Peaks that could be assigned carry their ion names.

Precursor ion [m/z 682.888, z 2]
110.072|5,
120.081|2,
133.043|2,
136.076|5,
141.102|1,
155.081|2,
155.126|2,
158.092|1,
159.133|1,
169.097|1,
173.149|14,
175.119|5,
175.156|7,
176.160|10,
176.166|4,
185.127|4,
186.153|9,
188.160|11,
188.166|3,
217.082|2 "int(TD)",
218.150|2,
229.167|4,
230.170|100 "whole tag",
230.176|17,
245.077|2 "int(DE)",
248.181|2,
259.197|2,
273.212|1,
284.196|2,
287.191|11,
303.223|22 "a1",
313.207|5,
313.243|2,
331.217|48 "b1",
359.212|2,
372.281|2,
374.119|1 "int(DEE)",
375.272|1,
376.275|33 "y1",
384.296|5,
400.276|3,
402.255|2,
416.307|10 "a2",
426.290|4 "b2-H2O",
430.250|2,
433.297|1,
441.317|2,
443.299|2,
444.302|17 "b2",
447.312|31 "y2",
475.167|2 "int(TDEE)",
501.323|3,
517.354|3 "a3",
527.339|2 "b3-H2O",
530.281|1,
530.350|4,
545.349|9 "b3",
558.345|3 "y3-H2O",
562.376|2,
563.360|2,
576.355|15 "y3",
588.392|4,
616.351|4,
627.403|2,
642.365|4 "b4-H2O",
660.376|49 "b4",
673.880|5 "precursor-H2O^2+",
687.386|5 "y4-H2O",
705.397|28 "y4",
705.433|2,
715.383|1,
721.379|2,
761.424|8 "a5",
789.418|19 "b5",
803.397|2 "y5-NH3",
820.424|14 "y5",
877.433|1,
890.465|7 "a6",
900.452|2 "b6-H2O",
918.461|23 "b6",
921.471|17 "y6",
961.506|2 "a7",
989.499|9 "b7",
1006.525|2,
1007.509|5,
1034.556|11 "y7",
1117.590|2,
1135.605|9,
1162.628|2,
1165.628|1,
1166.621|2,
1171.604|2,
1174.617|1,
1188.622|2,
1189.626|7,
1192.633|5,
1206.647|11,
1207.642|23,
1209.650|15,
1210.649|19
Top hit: (+229.16)-TLTDEEAK(+229.16)
How sure: very strong, 99%
Mods: a TMT 6/10/11-plex tag on the N-terminus and a TMT 6/10/11-plex tag on K8 | Calculated monoisotopic mass: 1363.7601 Da | Share of listed intensity explained: 63% | Bonds covered: 7 of 7 | Protein: Protein furry homolog-like (FRYL, O94915) | Residues: 493-500 | Order taken from the database: none

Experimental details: The sample was sourced from Homo sapiens. The sample: run type: fraction series; material: cells; fraction: 2. Digest: trypsin. Instrument and fragmentation method: Q Exactive HF, HCD.